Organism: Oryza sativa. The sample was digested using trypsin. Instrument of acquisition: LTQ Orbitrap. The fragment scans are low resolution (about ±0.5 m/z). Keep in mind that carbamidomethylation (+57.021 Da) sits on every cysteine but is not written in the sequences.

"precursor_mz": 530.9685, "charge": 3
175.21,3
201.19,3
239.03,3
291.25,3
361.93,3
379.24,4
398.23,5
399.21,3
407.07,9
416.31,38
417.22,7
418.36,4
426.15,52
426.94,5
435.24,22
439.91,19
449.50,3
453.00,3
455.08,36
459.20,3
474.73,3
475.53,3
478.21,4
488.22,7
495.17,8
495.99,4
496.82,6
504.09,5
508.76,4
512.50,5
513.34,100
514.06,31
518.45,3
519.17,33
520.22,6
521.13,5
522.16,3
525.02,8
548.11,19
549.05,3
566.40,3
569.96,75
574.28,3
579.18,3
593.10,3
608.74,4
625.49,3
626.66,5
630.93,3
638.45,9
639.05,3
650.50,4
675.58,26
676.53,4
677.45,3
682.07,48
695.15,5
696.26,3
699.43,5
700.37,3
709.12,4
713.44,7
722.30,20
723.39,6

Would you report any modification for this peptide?
None.

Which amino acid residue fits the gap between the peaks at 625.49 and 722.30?
Between the peaks lies a gap of 96.81, matching proline (P), for which the residue mass is 97.05.

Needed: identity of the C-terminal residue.
The residue is arginine (R).

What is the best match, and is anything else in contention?
1. EVSHIFRPFVGFR: almost certain, 99%

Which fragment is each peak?
175.21,y1
379.24,y3
478.21,y4
625.49,y5
722.30,y6
439.91,y7++
513.34,y8++
569.96,y9++
638.45,y10++
682.07,y11++
455.08,y11+++
566.40,b5
713.44,b6
426.15,y10+++ or b7-H2O++
435.24,b7++ or b4-H2O
548.11,b5-H2O or b9-H2O++
525.02,precursor-H2O+++
723.39,y6 iso1

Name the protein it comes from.
Os08g0547000 protein (Os08g0547000, Q6Z9C4), residues 184 to 196 (not unique: other genes encoding it, 2).

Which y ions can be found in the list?
y1, y3, y4, y5, y6, y7, y8, y9, y10 and y11.

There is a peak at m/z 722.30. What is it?
m/z 722.30 represents y6, namely the last 6 residues (PFVGFR), charge 1+.